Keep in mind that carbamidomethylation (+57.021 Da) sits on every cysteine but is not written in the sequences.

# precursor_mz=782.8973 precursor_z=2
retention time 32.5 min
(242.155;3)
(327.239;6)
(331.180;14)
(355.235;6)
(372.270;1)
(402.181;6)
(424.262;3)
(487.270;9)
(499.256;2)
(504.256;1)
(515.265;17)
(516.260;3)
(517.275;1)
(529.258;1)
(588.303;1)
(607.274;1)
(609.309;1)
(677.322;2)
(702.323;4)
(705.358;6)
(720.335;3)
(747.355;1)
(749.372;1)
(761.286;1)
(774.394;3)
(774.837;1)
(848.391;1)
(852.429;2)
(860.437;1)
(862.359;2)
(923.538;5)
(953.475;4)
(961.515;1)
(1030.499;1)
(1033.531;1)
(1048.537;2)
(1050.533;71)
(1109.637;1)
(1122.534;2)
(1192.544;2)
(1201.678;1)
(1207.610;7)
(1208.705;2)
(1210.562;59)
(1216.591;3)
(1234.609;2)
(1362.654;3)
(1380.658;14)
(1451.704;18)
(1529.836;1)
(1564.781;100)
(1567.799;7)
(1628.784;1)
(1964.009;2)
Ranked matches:
- IAGLCPTFTSWPSK	confident, 99%
Modifications: only the fixed ones | Precursor mass error: +2.9 ppm | Explained intensity: 80% | Cleavages seen: 9 of 13 | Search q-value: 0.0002 | Order taken from the database: G3-L4, T9-S10, P12-K14
Annotation:
(242.155;3) <?>
(327.239;6) <a4>
(331.180;14) <?>
(355.235;6) <b4>
(372.270;1) <?>
(402.181;6) <int AGLC>
(424.262;3) <?>
(487.270;9) <a5>
(499.256;2) <?>
(504.256;1) <?>
(515.265;17) <b5>
(516.260;3) <?>
(517.275;1) <y4>
(529.258;1) <?>
(588.303;1) <?>
(607.274;1) <?>
(609.309;1) <?>
(677.322;2) <?>
(702.323;4) <?>
(705.358;6) <y6>
(720.335;3) <int PTFTSW>
(747.355;1) <?>
(749.372;1) <?>
(761.286;1) <?>
(774.394;3) <?>
(774.837;1) <?>
(848.391;1) <?>
(852.429;2) <y7>
(860.437;1) <b8>
(862.359;2) <?>
(923.538;5) <?>
(953.475;4) <y8>
(961.515;1) <?>
(1030.499;1) <b10-H2O>
(1033.531;1) <?>
(1048.537;2) <?>
(1050.533;71) <y9>
(1109.637;1) <?>
(1122.534;2) <?>
(1192.544;2) <y10-H2O>
(1201.678;1) <?>
(1207.610;7) <?>
(1208.705;2) <?>
(1210.562;59) <y10>
(1216.591;3) <b11-H2O>
(1234.609;2) <b11>
(1362.654;3) <y12-H2O>
(1380.658;14) <y12>
(1451.704;18) <y13>
(1529.836;1) <?>
(1564.781;100) <p>
(1567.799;7) <?>
(1628.784;1) <?>
(1964.009;2) <?>

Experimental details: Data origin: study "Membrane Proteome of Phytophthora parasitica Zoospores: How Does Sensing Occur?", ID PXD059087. The sample was taken from Phytophthora nicotianae. Experimental condition: material: zoospore flagella membrane fraction; time: zoospore stage; medium: V8 liquid medium, then 2% water agar for 7 days, zoospores released in water; extract: membrane-enriched (Mem-PER), SDS-PAGE gel band in-gel tryptic digest. Digestion protease: trypsin. Analysis was carried out on timsTOF Pro.